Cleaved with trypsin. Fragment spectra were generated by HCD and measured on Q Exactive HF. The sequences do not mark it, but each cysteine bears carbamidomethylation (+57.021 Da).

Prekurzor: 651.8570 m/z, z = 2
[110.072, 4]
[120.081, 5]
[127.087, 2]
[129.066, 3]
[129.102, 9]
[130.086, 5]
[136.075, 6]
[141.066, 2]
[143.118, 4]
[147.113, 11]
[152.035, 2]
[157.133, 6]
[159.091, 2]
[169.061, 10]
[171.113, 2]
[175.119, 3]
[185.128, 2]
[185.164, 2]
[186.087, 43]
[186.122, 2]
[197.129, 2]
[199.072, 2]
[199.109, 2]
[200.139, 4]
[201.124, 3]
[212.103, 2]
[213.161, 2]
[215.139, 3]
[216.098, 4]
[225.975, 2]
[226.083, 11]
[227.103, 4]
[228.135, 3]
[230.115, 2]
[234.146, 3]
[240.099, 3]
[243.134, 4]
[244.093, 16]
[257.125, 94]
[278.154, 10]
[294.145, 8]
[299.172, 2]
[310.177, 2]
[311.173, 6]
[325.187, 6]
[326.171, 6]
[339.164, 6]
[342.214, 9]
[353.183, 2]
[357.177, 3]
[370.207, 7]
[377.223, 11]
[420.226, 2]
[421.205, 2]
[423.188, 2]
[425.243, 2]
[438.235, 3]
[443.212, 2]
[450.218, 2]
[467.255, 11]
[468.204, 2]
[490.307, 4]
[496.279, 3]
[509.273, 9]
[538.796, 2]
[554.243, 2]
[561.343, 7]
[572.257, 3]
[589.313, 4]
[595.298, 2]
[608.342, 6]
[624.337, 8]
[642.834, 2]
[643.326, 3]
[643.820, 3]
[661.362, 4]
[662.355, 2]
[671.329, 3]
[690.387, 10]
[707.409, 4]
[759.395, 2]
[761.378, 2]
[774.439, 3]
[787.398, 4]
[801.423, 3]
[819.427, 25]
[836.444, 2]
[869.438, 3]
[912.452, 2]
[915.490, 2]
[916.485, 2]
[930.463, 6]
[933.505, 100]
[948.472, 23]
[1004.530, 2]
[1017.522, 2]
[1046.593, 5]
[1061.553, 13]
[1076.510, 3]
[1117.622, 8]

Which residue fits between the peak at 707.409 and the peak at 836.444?
The separation is 129.035, consistent with glutamate (E) at residue mass 129.043.

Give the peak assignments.
- y1-18, 129.102
- y1-17, 130.086
- immonium Y, 136.075
- int VA-28, 143.118
- y1, 147.113
- int AI-28, 157.133
- b2-17, 169.061
- int VA, 171.113
- int AI, 185.128
- b2, 186.087
- int PE-28, 199.109
- int PE, 227.103
- b3-17, 240.099
- b3, 257.125
- int VAQ, 299.172
- y2, 310.177
- int PEV, 326.171
- a4, 342.214
- b4-17, 353.183
- b4, 370.207
- y3-18, 420.226
- y3-17, 421.205
- y3, 438.235
- b5, 467.255
- int PEVVA, 496.279
- y4, 509.273
- y5, 608.342
- int PEVVAQ, 624.337
- y6-17, 690.387
- y6, 707.409
- y7-17, 819.427
- y7, 836.444
- y8-18, 915.490
- y8-17, 916.485
- y8, 933.505
- y9, 1046.593
- y10, 1117.622

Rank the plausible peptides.
GQAIPEVVAQYK (confident, 99%)
Probably mixed in: ENLEEEAIVMK/2 at m/z 652.83, with b2 244.093, y2 278.154, b3 357.177, y3 377.223, y4 490.307, y5 561.343, y8 948.472, y9 1061.553